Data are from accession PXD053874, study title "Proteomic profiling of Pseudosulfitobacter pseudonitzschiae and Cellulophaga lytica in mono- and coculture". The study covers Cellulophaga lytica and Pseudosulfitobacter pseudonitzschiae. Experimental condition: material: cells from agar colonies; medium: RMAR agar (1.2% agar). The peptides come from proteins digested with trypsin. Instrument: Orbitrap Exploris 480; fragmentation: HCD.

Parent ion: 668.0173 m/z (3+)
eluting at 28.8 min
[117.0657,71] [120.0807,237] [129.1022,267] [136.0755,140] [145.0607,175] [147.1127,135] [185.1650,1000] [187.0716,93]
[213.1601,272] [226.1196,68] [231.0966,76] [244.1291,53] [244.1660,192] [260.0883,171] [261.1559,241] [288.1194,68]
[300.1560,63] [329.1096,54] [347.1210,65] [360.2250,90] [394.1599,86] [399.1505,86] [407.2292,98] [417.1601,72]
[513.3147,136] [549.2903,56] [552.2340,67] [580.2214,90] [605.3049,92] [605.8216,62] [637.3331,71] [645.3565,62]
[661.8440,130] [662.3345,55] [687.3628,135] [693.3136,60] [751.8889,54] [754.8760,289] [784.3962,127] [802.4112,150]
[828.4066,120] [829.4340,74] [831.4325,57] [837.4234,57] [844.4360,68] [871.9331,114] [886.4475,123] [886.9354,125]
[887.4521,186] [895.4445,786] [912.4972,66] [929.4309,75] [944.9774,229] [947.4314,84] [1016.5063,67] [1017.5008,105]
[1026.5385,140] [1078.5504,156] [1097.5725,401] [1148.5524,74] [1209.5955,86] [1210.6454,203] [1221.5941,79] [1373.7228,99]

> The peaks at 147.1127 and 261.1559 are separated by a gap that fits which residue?
For a gap of 114.0432, the match is asparagine (N), with residue mass 114.0429.

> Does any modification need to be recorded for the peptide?
No, nothing to report.

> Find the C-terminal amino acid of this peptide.
K, that is, lysine.

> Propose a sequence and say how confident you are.
IVGETEYIANKFNYVNK
P(correct): 99%

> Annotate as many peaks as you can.
120.0807 = immonium F, 129.1022 = y1-H2O, 136.0755 = immonium Y, 147.1127 = y1, 185.1650 = a2, 187.0716 = GE internal, 213.1601 = b2, 231.0966 = ET internal, 244.1291 = y2-NH3, 261.1559 = y2, 288.1194 = GET internal, 360.2250 = y3, 394.1599 = TEY internal, 417.1601 = GETE internal, 549.2903 = y9(2+), 637.3331 = y5, 662.3345 = parent-NH3(3+), 687.3628 = y11(2+), 751.8889 = y12(2+), 784.3962 = y6, 802.4112 = y13(2+), 886.4475 = y15-H2O(2+), 886.9354 = y15-NH3(2+), 887.4521 = b8-H2O, 895.4445 = y15(2+), 912.4972 = y7, 944.9774 = y16(2+), 1026.5385 = y8, 1097.5725 = y9, 1210.6454 = y10, 1373.7228 = y11